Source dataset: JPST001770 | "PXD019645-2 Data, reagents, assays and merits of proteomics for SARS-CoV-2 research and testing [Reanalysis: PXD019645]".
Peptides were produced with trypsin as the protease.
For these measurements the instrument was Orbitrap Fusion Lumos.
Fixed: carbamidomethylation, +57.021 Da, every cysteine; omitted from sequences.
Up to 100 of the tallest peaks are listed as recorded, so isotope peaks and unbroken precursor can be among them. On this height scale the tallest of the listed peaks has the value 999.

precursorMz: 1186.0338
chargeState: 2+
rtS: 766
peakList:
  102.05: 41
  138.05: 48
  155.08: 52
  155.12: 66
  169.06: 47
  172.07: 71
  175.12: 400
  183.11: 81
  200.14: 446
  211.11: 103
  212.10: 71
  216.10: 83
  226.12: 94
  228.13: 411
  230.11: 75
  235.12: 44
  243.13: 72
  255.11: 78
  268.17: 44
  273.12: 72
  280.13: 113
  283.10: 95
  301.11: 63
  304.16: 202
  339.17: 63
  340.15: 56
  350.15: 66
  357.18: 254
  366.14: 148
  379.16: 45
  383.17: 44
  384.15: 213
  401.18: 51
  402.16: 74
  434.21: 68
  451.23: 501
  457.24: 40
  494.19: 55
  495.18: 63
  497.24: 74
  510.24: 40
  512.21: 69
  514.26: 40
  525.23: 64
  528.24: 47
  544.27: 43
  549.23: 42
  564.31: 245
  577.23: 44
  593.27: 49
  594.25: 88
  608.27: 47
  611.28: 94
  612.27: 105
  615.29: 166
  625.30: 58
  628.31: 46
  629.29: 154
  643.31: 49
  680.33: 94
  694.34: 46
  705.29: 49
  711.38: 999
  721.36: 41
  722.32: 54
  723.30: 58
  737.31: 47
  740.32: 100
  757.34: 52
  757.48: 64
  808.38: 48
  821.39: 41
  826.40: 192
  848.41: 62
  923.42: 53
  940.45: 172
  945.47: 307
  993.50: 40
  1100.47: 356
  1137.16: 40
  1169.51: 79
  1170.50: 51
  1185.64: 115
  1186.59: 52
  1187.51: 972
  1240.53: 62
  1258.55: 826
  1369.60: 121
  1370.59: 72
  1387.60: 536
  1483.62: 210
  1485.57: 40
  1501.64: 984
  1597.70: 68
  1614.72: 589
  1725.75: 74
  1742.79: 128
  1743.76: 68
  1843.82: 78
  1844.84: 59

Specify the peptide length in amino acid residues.
Peptide length = 20 residues.

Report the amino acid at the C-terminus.
Arginine, written R.

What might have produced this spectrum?
NLEGNTQLNEASCNDFLFER, very high, 99%

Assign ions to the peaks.
immonium E = 102.05, internal GN = 172.07, y1 = 175.12, a2 = 200.14, b2-NH3 = 211.11, internal TQ-H2O = 212.10, internal NT = 216.10, b2 = 228.13, internal TQ = 230.11, internal LE = 243.13, internal GNT-H2O = 255.11, internal GNT = 273.12, internal EGN-H2O = 283.10, internal EGN = 301.11, y2 = 304.16, b3-H2O = 339.17, b3-NH3 = 340.15, b3 = 357.18, internal GNTQ = 401.18, internal EGNT = 402.16, y3-NH3 = 434.21, y3 = 451.23, internal NTQL = 457.24, b5 = 528.24, y4 = 564.31, b6-H2O = 611.28, b6-NH3 = 612.27, b6 = 629.29, y5 = 711.38, b7-NH3 = 740.32, b7 = 757.34, y6 = 826.40, y7-NH3 = 923.42, y7 = 940.45, y8 = 1100.47, y9-H2O = 1169.51, y10-H2O = 1240.53, y10 = 1258.55, y11 = 1387.60, y12-H2O = 1483.62, y12 = 1501.64, y13-NH3 = 1597.70, y13 = 1614.72, y14-NH3 = 1725.75, y14 = 1742.79, y15 = 1843.82

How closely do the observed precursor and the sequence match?
Error -0.7 ppm vs. calculated m/z 1186.0346.

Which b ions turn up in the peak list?
b2, b3, b5, b6 and b7.

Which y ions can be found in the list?
y1, y2, y3, y4, y5, y6, y7, y8, y10, y11, y12, y13, y14 and y15.

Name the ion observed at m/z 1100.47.
The ion at m/z 1100.47 is y8, corresponding to the last 8 residues (CNDFLFER), charge 1+.